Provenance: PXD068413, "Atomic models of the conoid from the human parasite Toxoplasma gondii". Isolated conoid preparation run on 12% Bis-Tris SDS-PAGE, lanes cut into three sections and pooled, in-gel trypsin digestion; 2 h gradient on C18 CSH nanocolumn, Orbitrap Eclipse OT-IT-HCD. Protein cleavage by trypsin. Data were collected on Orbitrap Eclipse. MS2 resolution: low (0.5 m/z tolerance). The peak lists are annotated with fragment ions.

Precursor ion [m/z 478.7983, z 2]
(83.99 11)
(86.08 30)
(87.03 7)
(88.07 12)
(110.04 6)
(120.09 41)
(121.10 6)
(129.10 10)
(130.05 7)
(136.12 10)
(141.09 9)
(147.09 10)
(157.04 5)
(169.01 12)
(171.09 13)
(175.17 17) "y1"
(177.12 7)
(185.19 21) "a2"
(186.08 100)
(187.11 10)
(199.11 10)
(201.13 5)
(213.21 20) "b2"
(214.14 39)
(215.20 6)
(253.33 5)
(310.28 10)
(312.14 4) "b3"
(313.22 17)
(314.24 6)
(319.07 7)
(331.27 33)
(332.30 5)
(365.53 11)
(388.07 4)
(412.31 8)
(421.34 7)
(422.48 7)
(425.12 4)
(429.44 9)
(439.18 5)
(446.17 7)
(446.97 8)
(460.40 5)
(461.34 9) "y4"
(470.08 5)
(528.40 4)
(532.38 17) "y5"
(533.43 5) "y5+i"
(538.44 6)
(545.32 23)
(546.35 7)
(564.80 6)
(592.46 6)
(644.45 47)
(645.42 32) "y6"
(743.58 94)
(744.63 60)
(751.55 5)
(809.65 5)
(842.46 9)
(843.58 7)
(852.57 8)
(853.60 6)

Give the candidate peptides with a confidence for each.
IVVLAATNR
ID confidence: confident